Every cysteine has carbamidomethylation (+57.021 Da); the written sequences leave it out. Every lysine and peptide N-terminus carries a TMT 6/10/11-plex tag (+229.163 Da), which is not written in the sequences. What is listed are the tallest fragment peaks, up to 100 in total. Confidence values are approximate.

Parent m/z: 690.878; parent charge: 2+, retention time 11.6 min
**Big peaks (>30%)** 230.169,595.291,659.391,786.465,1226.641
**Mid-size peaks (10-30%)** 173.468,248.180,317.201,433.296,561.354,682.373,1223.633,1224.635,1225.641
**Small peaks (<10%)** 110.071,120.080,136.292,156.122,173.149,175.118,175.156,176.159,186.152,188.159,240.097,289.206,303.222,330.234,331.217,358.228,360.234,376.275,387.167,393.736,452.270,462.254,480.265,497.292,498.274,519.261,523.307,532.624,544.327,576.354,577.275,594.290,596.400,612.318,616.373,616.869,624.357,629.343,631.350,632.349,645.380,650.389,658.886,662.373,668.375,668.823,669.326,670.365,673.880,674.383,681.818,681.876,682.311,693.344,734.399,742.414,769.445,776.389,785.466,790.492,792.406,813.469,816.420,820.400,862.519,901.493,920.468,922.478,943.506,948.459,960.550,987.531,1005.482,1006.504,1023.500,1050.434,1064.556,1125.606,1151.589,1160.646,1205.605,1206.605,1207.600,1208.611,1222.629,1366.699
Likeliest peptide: SYDPQQGK, probability 99%
Modifications: only the fixed ones | Monoisotopic mass: 1379.7451 Da | Matched intensity: 50% | Source protein: Iron-sulfur clusters transporter ATM1, mitochondrial (CTHT_0050000, G0SBE6) | Neutral mass: 1379.741 Da | Order not fixed by the main ion series: P4-Q5
Ions assigned: 230.169 = whole tag, 289.206 = a1, 317.201 = b1, 376.275 = y1, 393.736 = y5^2, 433.296 = y2, 452.270 = a2, 462.254 = b2-H2O, 480.265 = b2, 544.327 = y3-NH3, 561.354 = y3, 577.275 = b3-H2O, 595.291 = b3, 681.876 = precursor-H2O^2, 769.445 = y5-NH3, 786.465 = y5, 792.406 = a5, 820.400 = b5, 901.493 = y6, 920.468 = a6, 948.459 = b6, 1005.482 = b7, 1064.556 = y7

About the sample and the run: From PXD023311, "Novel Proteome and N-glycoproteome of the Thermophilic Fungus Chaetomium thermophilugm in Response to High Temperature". Origin (species): Thermochaetoides thermophila. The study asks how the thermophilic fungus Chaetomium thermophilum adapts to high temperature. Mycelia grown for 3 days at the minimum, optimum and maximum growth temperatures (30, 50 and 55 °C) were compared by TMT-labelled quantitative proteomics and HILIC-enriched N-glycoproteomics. Sample details: strain: CGMCC 3.17990; material: mycelium; medium: CCM medium; time: 3 days growth; temperature: 30, 50 and 55 °C mixed in one TMT set; fraction: 16. The proteins underwent trypsin digestion. These are HCD spectra acquired on Q Exactive Plus.